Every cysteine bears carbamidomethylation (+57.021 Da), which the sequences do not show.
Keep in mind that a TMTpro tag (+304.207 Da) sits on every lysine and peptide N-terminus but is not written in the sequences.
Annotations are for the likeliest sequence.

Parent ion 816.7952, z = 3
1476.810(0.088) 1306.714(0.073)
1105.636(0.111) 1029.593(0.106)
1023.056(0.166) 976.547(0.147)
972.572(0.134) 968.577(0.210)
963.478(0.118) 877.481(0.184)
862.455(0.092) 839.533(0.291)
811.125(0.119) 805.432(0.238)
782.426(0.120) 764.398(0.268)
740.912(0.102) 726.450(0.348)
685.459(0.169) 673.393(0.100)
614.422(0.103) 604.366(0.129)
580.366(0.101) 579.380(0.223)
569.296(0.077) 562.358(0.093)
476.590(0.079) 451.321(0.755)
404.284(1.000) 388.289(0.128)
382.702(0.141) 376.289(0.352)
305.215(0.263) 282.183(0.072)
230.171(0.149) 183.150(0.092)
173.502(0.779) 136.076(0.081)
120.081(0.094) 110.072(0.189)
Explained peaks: 110.072 = Imm-H, 120.081 = Imm-F, 282.183 = internal PLA, 305.215 = tag ion, 376.289 = a1+, 404.284 = b1+, 451.321 = y1+, 562.358 = y2-NH3+, 569.296 = internal PLAATD, 579.380 = y2+, 614.422 = b3+, 685.459 = b4+, 726.450 = y3+, 740.912 = b12++, 805.432 = b13++, 811.125 = prec-NH3+++, 839.533 = y4+, 968.577 = y5+, 972.572 = b7+, 1023.056 = y16++, 1029.593 = b8+, 1105.636 = y6+, 1306.714 = y8+, 1476.810 = y10+
Possible identities:
1) VPLAATDGLNSHELFQK (near certain)
Modifications: only the fixed ones
Matched intensity: 66%
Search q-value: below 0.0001
Source protein: Microtubule-actin cross-linking factor 1, isoforms 6/7 (Macf1, Q69ZZ9)
Residues: 1078-1094
Species: Mus musculus
Order not fixed by the main ion series: P2-L3, A5-D7, N10-S11

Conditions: Sample species: Mus musculus. Proteins were cut into peptides with trypsin. Mass spectrometer Orbitrap Fusion, fragmentation HCD.